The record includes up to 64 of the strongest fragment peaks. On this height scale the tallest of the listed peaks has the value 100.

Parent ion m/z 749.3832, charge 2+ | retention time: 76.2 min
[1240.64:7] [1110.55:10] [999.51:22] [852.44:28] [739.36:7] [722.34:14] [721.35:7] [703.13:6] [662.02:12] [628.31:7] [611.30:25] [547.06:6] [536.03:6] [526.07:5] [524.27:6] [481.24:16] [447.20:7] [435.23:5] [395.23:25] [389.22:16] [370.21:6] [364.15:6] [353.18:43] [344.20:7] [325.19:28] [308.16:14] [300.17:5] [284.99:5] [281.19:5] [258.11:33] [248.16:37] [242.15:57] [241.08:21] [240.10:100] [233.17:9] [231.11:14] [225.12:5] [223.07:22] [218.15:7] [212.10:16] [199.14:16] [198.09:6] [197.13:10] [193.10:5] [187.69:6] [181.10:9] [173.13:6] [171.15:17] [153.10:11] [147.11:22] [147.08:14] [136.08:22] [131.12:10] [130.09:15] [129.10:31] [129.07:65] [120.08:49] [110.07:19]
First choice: EQIQFLQSEFTK
Reliability: 99%
Formula: C68H104N16O22
Calculated mass: 1496.7511 Da
Precursor mass error: +0.5 ppm
Backbone bonds with an ion: 9 of 11
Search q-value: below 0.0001
Organism: Priestia megaterium
Annotation: y1 = 147.11 | y2 = 248.16 | y3 = 395.23 | y4 = 524.27 | y5 = 611.30 | y6 = 739.36 | y7 = 852.44 | y8 = 999.51 | b2 = 258.11 | y1-H2O = 129.10 | y1-NH3 = 130.09 | y6-H2O = 721.35 | y6-NH3 = 722.34 | y9-NH3 = 1110.55 | b2-H2O = 240.10 | b2-NH3 = 241.08 | b3-H2O = 353.18 | b4-H2O = 481.24 | b5-H2O = 628.31 | int. QI = 242.15 | int. SEF = 364.15 | int. QIQ = 370.21 | int. IQF = 389.22 | imm. F = 120.08

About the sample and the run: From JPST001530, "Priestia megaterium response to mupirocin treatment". Species: Priestia megaterium NBRC 15308 = ATCC 14581. Recorded for this sample: strain: NBRC 15308 (ATCC 14581). Digest: trypsin. The data come from Q Exactive.